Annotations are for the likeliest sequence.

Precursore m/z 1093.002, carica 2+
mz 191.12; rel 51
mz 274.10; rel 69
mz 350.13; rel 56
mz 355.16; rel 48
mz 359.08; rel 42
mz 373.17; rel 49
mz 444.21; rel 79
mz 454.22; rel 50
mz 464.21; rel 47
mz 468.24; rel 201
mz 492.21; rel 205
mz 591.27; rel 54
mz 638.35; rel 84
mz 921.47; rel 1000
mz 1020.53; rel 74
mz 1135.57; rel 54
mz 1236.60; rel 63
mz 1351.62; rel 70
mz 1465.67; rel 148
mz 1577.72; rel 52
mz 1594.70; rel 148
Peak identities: 468.24 y4; 638.35 y6 +AV; 921.47 y9 +PAD; 1020.53 y10 +V; 1135.57 y11 +D; 1236.60 y12 +T; 1351.62 y13 +D; 1465.67 y14 +N; 1594.70 y15 +E; 492.21 b5; 591.27 b6 +V; 1577.72 y15-NH3; 191.12 a2; 464.21 a5; 274.10 SDA internal; 350.13 FSD internal; 373.17 SDAV internal; 454.22 PADAV internal
Likeliest peptide: AFSDAVENDTDVPADAVSAYK (prob. 0.99)
PTMs: none; Bond coverage: 10 of 20; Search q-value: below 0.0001; Neutral mass: 2183.989 Da

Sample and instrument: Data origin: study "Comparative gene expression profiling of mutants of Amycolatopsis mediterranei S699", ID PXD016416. The sample under study is from Amycolatopsis mediterranei S699. Sample conditions: material: cells. Protease: trypsin. Spectra from Q Exactive.